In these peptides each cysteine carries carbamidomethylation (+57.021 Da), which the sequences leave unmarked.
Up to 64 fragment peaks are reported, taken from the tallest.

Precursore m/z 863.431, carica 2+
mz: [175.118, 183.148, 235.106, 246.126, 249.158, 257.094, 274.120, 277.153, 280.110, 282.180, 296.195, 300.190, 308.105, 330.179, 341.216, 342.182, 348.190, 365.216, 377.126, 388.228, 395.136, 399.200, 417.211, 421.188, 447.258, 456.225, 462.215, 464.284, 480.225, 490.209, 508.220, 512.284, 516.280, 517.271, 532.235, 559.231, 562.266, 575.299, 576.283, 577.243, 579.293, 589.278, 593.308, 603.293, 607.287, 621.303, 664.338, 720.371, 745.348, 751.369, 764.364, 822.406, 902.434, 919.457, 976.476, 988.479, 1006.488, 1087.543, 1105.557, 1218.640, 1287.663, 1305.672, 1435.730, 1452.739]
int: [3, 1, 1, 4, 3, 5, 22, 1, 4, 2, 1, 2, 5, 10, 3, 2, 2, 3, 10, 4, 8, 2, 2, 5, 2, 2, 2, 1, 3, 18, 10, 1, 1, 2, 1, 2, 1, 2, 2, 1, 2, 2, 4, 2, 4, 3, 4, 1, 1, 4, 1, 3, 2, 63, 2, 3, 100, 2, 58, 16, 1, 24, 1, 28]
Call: ICFSLVSPASFENVR
Probability correct: 99%
Formula: C77H120N20O23S | Matched intensity: 89% | Bond coverage: 12 of 14 | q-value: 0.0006 | Cleavage: one end was not made by the enzyme | Stretches of unproven order: I1-C2, N13-V14
Peak assignments:
y1: 175.118
FS internal: 235.106
a2: 246.126
b2: 274.120
CF-CO internal: 280.110
SLV-H2O internal: 282.180
SLV internal: 300.190
CF internal: 308.105
FSL-H2O internal: 330.179
FSL internal: 348.190
CFS-H2O internal: 377.126
y3: 388.228
CFS internal: 395.136
b3: 421.188
FSLV internal: 447.258
a4: 480.225
b4-H2O: 490.209
b4: 508.220
y4: 517.271
PASFE internal: 532.235
a5: 593.308
b5-H2O: 603.293
b5: 621.303
y5: 664.338
b6: 720.371
y6: 751.369
y7: 822.406
y8-NH3: 902.434
y8: 919.457
y9-H2O: 988.479
y9: 1006.488
y10-H2O: 1087.543
y10: 1105.557
y11: 1218.640
y12-H2O: 1287.663
y12: 1305.672
y13: 1452.739

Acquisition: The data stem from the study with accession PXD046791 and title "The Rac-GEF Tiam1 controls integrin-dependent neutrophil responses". In terms of species, the sample is from Mus musculus. The study asks how the Rac-GEF Tiam1 controls neutrophil adhesion, migration and effector responses. Proteins binding nucleotide-free GST-Rac1-G15A were pulled down from fMLP-stimulated wild type and Tiam1 knockout mouse neutrophils and identified by mass spectrometry. Recorded for this sample: material: neutrophils; treatment: fMLP; bait GST-Rac1-G15A; extract: GST-Rac1-G15A pull-down, high-pH reversed-phase fractions. The digesting enzyme was trypsin. The fragmentation method was HCD, and the measurements were made on Orbitrap Fusion Lumos.